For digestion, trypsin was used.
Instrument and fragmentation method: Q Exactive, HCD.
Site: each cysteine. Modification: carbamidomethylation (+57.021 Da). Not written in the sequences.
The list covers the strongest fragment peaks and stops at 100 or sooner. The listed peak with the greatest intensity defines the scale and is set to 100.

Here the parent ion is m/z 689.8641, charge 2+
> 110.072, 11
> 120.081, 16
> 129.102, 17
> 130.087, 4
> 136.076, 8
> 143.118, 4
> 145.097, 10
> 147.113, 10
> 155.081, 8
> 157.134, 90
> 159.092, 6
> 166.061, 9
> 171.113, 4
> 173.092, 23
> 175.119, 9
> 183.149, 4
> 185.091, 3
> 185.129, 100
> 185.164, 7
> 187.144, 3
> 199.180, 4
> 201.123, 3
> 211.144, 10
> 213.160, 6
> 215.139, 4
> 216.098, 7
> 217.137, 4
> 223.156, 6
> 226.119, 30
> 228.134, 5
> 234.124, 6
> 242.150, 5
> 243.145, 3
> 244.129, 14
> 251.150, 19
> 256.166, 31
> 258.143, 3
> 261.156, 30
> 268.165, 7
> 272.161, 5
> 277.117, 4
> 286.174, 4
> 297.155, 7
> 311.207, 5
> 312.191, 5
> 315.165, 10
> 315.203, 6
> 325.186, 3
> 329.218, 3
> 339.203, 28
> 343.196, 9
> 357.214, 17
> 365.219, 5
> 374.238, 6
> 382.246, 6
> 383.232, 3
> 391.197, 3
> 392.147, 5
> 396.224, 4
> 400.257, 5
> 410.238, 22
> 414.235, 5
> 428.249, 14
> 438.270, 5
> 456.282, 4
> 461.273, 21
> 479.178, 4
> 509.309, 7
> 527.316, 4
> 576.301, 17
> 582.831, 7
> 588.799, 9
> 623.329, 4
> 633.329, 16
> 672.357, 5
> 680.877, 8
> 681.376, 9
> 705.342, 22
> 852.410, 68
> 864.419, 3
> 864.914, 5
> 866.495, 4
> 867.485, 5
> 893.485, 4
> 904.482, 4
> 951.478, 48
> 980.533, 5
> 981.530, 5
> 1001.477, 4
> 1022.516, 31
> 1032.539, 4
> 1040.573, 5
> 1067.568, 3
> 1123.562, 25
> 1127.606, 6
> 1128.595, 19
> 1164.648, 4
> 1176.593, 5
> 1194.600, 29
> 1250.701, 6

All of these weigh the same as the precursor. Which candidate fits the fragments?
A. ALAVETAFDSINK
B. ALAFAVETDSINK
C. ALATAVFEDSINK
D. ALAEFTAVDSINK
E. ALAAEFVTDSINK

Candidate C.

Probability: 0.99
Annotation: 185.129 b2; 157.134 a2; 852.410 y7; 951.478 y8; 1022.516 y9; 256.166 b3; 261.156 y2; 1194.600 y11; 339.203 b4-H2O; 1123.562 y10; 173.092 internal-AT; 410.238 b5-H2O; 705.342 y6; 461.273 y4; 576.301 y5; 129.102 y1-H2O; 357.214 b4; 120.081 immonium F; 244.129 y2-NH3; 428.249 b5; 145.097 internal-AT-CO; 147.113 y1; 315.165 internal-SIN; 343.196 internal-ATAV; 588.799 y11-H2O²⁺; 155.081 internal-AT-H2O; 297.155 internal-SIN-H2O; 509.309 b6-H2O; 268.165 internal-LAT-H2O; 374.238 y3; 228.134 internal-IN; 1176.593 y11-H2O; 272.161 internal-TAV; 392.147 internal-FED; 400.257 a5; 286.174 internal-LAT; 130.087 y1-NH3; 143.118 internal-AV-CO; 171.113 internal-AV; 527.316 b6; 479.178 internal-FEDS; 277.117 internal-FE; 201.123 internal-SI; 329.218 a4; 243.145 y2-H2O